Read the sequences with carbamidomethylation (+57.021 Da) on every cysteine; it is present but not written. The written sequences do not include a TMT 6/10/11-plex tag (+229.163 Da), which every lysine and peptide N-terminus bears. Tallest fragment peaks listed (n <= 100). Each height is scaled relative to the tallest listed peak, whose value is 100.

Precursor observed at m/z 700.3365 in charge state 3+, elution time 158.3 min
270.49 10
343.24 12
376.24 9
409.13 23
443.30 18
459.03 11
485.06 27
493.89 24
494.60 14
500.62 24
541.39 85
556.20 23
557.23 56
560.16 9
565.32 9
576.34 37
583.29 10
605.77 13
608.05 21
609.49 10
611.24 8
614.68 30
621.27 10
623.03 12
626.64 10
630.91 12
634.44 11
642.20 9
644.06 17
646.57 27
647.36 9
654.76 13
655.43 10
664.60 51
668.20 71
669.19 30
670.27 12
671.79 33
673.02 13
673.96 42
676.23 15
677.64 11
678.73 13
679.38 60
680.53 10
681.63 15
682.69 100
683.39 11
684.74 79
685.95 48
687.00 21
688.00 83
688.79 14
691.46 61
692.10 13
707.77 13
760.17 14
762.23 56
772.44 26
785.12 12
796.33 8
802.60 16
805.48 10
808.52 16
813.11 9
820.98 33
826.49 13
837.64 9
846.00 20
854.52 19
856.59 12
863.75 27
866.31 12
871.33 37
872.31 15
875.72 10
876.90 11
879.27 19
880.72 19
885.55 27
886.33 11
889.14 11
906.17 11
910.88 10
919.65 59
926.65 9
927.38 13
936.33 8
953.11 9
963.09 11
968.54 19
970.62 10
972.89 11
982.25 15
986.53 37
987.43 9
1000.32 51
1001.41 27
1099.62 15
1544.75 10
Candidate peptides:
1. IPTACITIEDAEM[+15.9949]M[+15.9949]SR, probability 0.99
Modified residues: oxidation on M13 and oxidation on M14
Calculated monoisotopic mass: 2097.9948 Da
Share of listed intensity explained: 35%
Bond coverage: 11 of 15
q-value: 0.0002
Precursor neutral mass: 2097.988 Da
Peak labels: b1 343.24; y3 409.13; y8 2+ 500.62; b3 541.39; y4 556.20; y9 2+ 557.23; y10 2+ 608.05; b9 2+ 614.68; y11 2+ 664.60; y5-NH3 668.20; y5-NH3 isotope 669.19; b5 772.44; b13 2+ 846.00; y7 871.33; y7 isotope 872.31; b6 885.55; b14 2+ 919.65; b15 2+ 963.09; b7-H2O 968.54; b7 986.53; b7 isotope 987.43; y8 1000.32; y8 isotope 1001.41; b8 1099.62

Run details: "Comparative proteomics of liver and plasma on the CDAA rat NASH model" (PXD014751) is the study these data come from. In terms of species, the sample is from Rattus norvegicus. Sample details: strain: Han Wistar (RjHan:WI); time: 12 weeks on diet; diet: CDAA and CSAA animals mixed in one TMT plex. Proteins were cut into peptides with trypsin. The fragmentation method was CID, and the measurements were made on Orbitrap Fusion Lumos. MS2 resolution: low (0.5 m/z tolerance).